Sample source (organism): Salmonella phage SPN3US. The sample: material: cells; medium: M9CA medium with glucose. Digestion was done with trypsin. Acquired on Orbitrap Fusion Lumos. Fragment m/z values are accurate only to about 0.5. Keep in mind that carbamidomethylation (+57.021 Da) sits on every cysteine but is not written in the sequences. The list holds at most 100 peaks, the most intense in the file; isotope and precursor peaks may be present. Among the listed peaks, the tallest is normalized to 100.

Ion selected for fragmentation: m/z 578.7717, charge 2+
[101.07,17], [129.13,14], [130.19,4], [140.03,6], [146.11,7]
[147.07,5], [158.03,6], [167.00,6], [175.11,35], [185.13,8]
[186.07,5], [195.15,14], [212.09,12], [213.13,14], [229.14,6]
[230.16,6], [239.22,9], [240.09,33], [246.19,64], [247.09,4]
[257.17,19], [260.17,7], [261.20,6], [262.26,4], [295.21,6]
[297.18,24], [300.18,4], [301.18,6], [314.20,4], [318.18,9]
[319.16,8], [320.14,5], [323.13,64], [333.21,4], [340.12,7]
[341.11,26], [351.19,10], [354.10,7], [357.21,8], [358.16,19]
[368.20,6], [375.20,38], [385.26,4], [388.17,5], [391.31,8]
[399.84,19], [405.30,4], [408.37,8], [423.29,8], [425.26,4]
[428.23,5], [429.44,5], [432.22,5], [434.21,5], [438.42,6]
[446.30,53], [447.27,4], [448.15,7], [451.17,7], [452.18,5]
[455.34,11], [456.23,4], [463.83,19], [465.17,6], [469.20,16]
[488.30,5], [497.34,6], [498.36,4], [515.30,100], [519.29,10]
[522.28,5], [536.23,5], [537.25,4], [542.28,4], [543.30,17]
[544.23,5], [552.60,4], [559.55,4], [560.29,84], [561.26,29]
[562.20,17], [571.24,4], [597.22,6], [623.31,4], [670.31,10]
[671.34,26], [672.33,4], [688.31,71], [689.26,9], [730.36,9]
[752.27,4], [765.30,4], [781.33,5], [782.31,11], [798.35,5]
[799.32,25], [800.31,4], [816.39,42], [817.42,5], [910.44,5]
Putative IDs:
1) [Gln->pyro-Glu]-QTQQQNAEAR (0.99)
Modified residues: cyclisation to pyroglutamate on the N-terminus; Elemental formula: C45H73N17O19; Intensity explained: 57%; Bond coverage: 8 of 9; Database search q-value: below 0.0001
Peak annotations:
175.11	y1
185.13	a2
195.15	b2-H2O
213.13	b2
229.14	y2-NH3
246.19	y2
323.13	b3-H2O
341.11	b3
357.21	y3-H2O
358.16	y3-NH3
375.20	y3
428.23	y4-H2O
446.30	y4
447.27	y4 13C
451.17	b4-H2O
463.83	y8-H2O++
469.20	b4
542.28	y5-H2O
543.30	y5-NH3
544.23	y5-NH3 13C
560.29	y5
561.26	y5 13C
597.22	b5
670.31	y6-H2O
671.34	y6-NH3
672.33	y6-NH3 13C
688.31	y6
689.26	y6 13C
765.30	b7-NH3
782.31	b7
798.35	y7-H2O
799.32	y7-NH3
800.31	y7-NH3 13C
816.39	y7
817.42	y7 13C